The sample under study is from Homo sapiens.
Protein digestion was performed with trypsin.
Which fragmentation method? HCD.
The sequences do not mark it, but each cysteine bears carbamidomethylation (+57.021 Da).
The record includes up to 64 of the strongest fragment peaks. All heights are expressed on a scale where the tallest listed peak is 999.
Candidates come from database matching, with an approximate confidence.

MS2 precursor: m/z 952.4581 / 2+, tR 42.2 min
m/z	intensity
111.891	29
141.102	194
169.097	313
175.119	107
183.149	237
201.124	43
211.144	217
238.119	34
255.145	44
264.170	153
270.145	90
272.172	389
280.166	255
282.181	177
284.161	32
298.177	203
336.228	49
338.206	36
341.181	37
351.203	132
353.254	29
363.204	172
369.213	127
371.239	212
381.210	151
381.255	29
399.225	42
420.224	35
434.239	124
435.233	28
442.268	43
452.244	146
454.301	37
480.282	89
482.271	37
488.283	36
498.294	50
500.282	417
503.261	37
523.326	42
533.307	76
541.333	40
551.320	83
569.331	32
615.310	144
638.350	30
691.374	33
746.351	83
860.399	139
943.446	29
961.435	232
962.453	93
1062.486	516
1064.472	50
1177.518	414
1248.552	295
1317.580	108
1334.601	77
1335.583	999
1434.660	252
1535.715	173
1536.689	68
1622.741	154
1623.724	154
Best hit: APLSTVSAN(deam)TTNMDEVPR 99%
Elemental formula: C78H130N22O31S; Calculated mass: 1902.8993 Da; Explained intensity: 77%; Bond coverage: 16 of 17; Protein match: Low density lipoprotein receptor adapter protein 1 (LDLRAP1, Q5SW96); Protein positions: 221-238; Observed mass: 1902.902 Da; Stretches of unproven order: A1-P2
Peak identities:
141.10	a2
169.10	b2
175.12	y1
183.15	internal-PL-CO
201.12	internal-LS
211.14	internal-PL
255.15	y2-NH3
264.17	b3-H2O
272.17	y2
280.17	internal-PLS-H2O
282.18	b3
298.18	internal-PLS
351.20	b4-H2O
369.21	b4
371.24	y3
399.23	internal-PLST
482.27	y4-H2O
498.29	internal-PLSTV
500.28	y4
541.33	a6
551.32	b6-H2O
569.33	b6
615.31	y5
638.35	b7-H2O
746.35	y6
860.40	y7
943.45	p-H2O²⁺
961.44	y8
1062.49	y9
1177.52	y10
1248.55	y11
1317.58	y12-H2O
1335.58	y12
1434.66	y13
1622.74	y15